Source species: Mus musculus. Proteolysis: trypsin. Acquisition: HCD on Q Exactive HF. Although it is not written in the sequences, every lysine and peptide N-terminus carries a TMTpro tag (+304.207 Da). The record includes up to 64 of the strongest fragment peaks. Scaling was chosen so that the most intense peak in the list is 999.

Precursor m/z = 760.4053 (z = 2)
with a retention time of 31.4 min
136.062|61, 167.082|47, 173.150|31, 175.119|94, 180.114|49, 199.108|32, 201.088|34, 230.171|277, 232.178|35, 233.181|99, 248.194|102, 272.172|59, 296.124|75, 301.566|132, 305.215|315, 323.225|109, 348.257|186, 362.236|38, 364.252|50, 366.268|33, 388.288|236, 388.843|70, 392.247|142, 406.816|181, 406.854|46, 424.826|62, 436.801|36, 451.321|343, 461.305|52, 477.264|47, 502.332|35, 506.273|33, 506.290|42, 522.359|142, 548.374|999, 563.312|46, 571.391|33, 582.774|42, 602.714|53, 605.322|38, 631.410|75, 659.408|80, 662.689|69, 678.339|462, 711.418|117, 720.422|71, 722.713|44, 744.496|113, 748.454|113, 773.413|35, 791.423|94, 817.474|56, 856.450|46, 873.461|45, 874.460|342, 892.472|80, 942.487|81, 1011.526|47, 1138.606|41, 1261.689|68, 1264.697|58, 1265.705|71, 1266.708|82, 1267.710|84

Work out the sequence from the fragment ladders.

Charge 2+ and m/z 760.4053 put the neutral mass of the precursor at 1518.796 Da.

Series: b; read from: N-terminus; start: a proton (1.007):
b1 392.247: +391.240 = S with the terminal +304.21
b2 506.290: +114.043 = N
b3 563.312: +57.022 = G
b4 678.339: +115.027 = D
b5 791.423: +113.084 = L/I
From: last b ion; to: whole peptide (MH+ - H2O); difference: 710.37 = a gap, left open

Reading, N- to C-terminus: SNGDL[gap 710.37] (unresolved stretches are given as masses). I and L are not distinguished.

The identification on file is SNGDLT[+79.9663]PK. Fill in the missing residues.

710.37 Da is T[+79.9663]PK[+304.2071], whose residues add up to 710.369.
Its calculated mass is 1518.794 Da, and the precursor gives 1518.796.

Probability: 99%
Labelled peaks: y2 at 548.374, b4 at 678.339, y1 at 451.321, b6-98 at 874.460, tag ion at 305.215, b1 at 392.247, p-98^2 at 711.418, y4-98 at 744.496, b5 at 791.423, y3-98 at 631.410, a1 at 364.252, b3 at 563.312, b2 at 506.290, b5-18 at 773.413